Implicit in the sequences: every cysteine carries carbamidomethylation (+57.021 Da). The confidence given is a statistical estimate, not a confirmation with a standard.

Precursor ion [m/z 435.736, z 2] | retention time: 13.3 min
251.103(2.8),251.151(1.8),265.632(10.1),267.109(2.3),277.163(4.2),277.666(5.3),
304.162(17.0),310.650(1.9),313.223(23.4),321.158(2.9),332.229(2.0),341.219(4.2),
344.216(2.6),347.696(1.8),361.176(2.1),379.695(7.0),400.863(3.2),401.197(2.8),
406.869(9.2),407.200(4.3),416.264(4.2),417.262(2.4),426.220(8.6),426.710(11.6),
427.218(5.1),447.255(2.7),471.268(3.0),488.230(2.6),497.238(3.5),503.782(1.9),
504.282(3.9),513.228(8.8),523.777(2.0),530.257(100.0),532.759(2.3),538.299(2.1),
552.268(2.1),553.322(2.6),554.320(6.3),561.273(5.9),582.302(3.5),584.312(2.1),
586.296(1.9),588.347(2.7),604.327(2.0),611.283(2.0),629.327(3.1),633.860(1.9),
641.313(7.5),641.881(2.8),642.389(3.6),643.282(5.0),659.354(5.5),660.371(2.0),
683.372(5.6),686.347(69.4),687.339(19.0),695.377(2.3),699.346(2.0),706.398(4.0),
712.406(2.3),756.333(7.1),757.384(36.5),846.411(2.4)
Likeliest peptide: LAGVPEER - near certain, 99%
Calculated mass: 869.4607 Da
Bonds covered: 5 of 7
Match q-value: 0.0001
Protein: ClpA/B family protein (MXAN_4178, Q1D4S0)
Location: 516-523
Measured neutral mass: 869.457 Da
Order taken from the database: P5-E6, E7-R8
Marked peaks:
y(2) +ER 304.16
y(4) +PE 530.26
y(4)^2 265.63
y(5) +V 629.33
y(6) +G 686.35
y(7) +A 757.38
b(4) 341.22
y(4)-NH3 513.23
a(4) 313.22
Likely co-fragmented peptide: SPGAFFDHDKGK/3 at m/z 435.88, with y(3) 332.23, y(4) 447.26, y(5) 584.31, y(6) 699.35, y(7) 846.41

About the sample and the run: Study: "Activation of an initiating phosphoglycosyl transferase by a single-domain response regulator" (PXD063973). The specimen is from Myxococcus xanthus DK 1622. The digest was prepared with trypsin. For these measurements the instrument was Orbitrap Exploris 480 and fragmentation was done by HCD.